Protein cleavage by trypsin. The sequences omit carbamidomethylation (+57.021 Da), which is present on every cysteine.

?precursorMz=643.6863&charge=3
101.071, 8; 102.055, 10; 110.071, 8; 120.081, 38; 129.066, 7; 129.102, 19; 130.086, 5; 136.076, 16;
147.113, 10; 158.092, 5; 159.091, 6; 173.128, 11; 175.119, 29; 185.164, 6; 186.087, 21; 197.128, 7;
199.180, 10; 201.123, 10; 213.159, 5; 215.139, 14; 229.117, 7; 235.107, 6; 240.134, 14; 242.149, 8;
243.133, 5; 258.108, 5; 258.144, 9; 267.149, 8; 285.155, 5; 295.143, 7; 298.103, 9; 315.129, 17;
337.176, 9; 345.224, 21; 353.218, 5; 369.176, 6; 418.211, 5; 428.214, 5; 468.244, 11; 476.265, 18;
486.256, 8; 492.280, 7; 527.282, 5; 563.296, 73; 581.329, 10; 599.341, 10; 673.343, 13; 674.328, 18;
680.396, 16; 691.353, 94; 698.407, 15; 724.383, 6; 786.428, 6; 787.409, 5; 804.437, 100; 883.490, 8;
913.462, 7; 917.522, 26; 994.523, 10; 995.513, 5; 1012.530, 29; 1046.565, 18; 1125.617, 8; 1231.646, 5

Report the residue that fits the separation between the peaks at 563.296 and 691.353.
The step is 128.057; glutamine (Q) has residue mass 128.059 and matches it.

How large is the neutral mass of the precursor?
A neutral mass of 1928.037 Da follows from (m/z − 1.00728) × 3.

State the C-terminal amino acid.
R, that is, arginine.

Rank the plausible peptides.
EKEVIVGQEILQAM[+15.9949]GLR [99%]

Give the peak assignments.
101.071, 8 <Q immonium>; 102.055, 10 <a1>; 110.071, 8 <?>; 120.081, 38 <?>; 129.066, 7 <?>; 129.102, 19 <?>; 130.086, 5 <?>; 136.076, 16 <?>;
147.113, 10 <?>; 158.092, 5 <y1-NH3>; 159.091, 6 <?>; 173.128, 11 <?>; 175.119, 29 <y1>; 185.164, 6 <internal VI-CO>; 186.087, 21 <internal GQ>; 197.128, 7 <?>;
199.180, 10 <?>; 201.123, 10 <internal EV-CO>; 213.159, 5 <internal VI>; 215.139, 14 <internal EI-CO>; 229.117, 7 <internal EV>; 235.107, 6 <?>; 240.134, 14 <b2-H2O>; 242.149, 8 <internal LQ>;
243.133, 5 <internal EI>; 258.108, 5 <internal QE>; 258.144, 9 <b2>; 267.149, 8 <?>; 285.155, 5 <internal VGQ>; 295.143, 7 <?>; 298.103, 9 <?>; 315.129, 17 <internal GQE>;
337.176, 9 <?>; 345.224, 21 <y3>; 353.218, 5 <?>; 369.176, 6 <b3-H2O>; 418.211, 5 <?>; 428.214, 5 <internal GQEI>; 468.244, 11 <b4-H2O>; 476.265, 18 <?>;
486.256, 8 <b4>; 492.280, 7 <?>; 527.282, 5 <?>; 563.296, 73 <y5>; 581.329, 10 <b5-H2O>; 599.341, 10 <b5>; 673.343, 13 <?>; 674.328, 18 <y6-NH3>;
680.396, 16 <b6-H2O>; 691.353, 94 <y6>; 698.407, 15 <b6>; 724.383, 6 <?>; 786.428, 6 <?>; 787.409, 5 <y7-NH3>; 804.437, 100 <y7>; 883.490, 8 <b8>;
913.462, 7 <?>; 917.522, 26 <y8>; 994.523, 10 <b9-H2O>; 995.513, 5 <?>; 1012.530, 29 <b9>; 1046.565, 18 <y9>; 1125.617, 8 <b10>; 1231.646, 5 <y11>

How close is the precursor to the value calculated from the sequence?
theoretical_mz=643.6873; error=-1.6 ppm.

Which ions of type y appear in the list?
y1, y3, y5, y6, y7, y8, y9 and y11.